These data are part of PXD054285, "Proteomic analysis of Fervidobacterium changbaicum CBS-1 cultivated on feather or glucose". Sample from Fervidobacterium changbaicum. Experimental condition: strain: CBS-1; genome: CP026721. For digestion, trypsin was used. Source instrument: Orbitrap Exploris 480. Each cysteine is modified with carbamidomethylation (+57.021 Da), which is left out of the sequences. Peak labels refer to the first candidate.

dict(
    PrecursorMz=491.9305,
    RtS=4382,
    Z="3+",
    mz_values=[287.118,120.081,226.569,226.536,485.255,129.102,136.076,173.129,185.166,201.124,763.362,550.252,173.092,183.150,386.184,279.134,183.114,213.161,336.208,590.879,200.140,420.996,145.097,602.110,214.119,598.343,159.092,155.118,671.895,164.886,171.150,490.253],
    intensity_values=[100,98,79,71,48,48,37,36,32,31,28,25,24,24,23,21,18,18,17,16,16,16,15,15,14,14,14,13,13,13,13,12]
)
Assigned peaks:
136.076: Y immonium
287.118: y2
386.184: y3
485.255: y4
550.252: b4
598.343: y5
763.362: b6
First choice: KYEEVNLIVVHM
Est. probability: 0.99
PTMs: none
Elemental formula: C67H108N16O19S
Matched intensity: 29%
Cleavages seen: 6 of 11
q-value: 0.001
Observed mass: 1472.770 Da
Termini: one end was not made by the enzyme
Order not shown by the fragments: K1-E4, V5-N6, H11-M12